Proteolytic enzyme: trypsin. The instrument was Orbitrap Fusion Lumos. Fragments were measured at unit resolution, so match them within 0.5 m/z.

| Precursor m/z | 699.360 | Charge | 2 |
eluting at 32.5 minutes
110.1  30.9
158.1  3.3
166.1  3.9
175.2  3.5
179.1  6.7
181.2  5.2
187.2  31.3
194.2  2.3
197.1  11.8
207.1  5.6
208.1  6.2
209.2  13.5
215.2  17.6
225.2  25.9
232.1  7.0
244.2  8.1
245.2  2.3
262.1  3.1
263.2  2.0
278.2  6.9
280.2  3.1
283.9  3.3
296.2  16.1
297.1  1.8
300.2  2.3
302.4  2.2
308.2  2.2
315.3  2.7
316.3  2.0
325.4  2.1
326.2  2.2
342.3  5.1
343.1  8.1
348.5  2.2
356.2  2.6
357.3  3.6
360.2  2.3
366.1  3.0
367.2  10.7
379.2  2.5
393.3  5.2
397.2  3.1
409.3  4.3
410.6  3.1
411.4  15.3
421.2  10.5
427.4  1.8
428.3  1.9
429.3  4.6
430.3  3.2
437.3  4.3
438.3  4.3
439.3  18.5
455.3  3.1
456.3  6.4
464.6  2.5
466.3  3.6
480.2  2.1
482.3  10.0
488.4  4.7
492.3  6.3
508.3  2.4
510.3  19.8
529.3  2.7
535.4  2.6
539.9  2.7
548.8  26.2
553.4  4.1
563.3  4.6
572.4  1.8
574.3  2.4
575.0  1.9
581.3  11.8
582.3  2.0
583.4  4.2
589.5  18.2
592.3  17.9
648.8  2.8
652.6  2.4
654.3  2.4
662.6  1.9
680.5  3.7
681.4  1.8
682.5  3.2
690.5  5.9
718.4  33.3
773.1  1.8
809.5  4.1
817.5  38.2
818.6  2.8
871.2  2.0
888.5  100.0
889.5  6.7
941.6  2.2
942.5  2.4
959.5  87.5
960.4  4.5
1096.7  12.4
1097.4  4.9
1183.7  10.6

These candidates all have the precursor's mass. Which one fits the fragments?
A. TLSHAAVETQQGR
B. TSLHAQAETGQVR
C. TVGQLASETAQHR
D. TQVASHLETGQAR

A.

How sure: 99%
Peak annotations:
| m/z | ion |
|---|---|
| 110.1 | immonium H |
| 158.1 | y1-NH3 |
| 175.2 | y1 |
| 187.2 | a2 |
| 197.1 | b2-H2O |
| 215.2 | b2 |
| 232.1 | y2 |
| 342.3 | y3-H2O |
| 360.2 | y3 |
| 411.4 | a4 |
| 421.2 | b4-H2O |
| 439.3 | b4 |
| 482.3 | a5 |
| 488.4 | y4 |
| 492.3 | b5-H2O |
| 510.3 | b5 |
| 548.8 | y10^2+ |
| 553.4 | a6 |
| 563.3 | b6-H2O |
| 581.3 | b6 |
| 582.3 | b6 iso1 |
| 589.5 | y5 |
| 592.3 | y11^2+ |
| 648.8 | y12^2+ |
| 680.5 | b7 |
| 681.4 | b7 iso1 |
| 718.4 | y6 |
| 809.5 | b8 |
| 817.5 | y7 |
| 818.6 | y7 iso1 |
| 888.5 | y8 |
| 889.5 | y8 iso1 |
| 941.6 | y9-H2O |
| 959.5 | y9 |
| 960.4 | y9 iso1 |
| 1096.7 | y10 |
| 1183.7 | y11 |